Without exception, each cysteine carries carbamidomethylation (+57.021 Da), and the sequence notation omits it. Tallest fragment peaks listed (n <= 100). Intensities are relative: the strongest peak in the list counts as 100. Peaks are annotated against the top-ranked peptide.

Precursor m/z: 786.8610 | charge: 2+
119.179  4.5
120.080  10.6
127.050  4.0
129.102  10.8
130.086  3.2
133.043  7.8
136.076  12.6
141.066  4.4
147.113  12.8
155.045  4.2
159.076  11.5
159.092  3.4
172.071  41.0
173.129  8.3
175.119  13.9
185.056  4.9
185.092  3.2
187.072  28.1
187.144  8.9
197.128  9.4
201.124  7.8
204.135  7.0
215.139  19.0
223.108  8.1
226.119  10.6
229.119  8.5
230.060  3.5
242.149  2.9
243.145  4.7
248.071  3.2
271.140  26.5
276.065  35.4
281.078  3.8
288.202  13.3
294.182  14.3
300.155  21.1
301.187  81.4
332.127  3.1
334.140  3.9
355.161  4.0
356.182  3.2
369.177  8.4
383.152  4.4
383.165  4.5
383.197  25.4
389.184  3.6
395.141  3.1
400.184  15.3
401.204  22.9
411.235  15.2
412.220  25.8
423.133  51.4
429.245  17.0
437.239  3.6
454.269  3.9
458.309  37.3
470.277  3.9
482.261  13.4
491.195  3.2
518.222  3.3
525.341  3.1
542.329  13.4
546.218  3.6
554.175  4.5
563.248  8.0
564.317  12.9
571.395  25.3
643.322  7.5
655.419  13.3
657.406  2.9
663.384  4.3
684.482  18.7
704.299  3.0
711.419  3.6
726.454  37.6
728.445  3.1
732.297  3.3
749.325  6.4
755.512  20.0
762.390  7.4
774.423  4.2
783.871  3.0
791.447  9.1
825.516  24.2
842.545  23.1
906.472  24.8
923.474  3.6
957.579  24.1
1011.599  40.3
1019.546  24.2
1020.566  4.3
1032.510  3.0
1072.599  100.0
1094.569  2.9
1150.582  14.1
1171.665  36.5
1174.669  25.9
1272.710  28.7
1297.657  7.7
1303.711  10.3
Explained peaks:
| m/z | ion |
|---|---|
| 423.133 | b3 |
| 276.065 | b2 |
| 906.472 | y8 |
| 1019.546 | y9 |
| 294.182 | y2 |
| 1150.582 | y10 |
| 564.317 | y5 |
| 147.113 | y1 |
| 129.102 | y1-H2O |
| 120.080 | imm(F) |
| 791.447 | y7 |
| 133.043 | a1 |
| 1297.657 | y11 |
| 554.175 | b4 |
| 663.384 | y6 |
| 774.423 | y7-NH3 |
| 248.071 | a2 |
| 130.086 | y1-NH3 |
| 395.141 | a3 |
Leading candidate: CDFMLDQVGNVFK
Confidence: near certain
Could also be: none found
Molecular formula: C69H105N17O21S2 | Mass error: -2.4 ppm | Share of listed intensity explained: 19% | Backbone bonds with an ion: 9 of 12 | Species: Escherichia coli | Measured neutral mass: 1571.707 Da | Order taken from the database: C1-D2, G9-V11
Probably mixed in: GNVEYWVALIQPGK (2+), giving b2 172.071, y2 204.135, b3 271.140, y3 301.187, b4 400.184, y4 429.245, y5 542.329, b5 563.248, y6 655.419, y7 726.454, b6 749.325, y8 825.516, y9 1011.599, b9 1032.510, y10 1174.669, y11 1303.711

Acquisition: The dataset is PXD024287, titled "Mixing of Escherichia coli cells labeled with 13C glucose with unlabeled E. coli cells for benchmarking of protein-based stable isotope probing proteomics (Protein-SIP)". The sample under study is from Escherichia coli. Experimental condition: strain: K-12; material: cell pellet; medium: M9 minimal medium with glucose. The proteins had been digested by trypsin. Instrument used: Q Exactive Plus. Fragmentation used: HCD.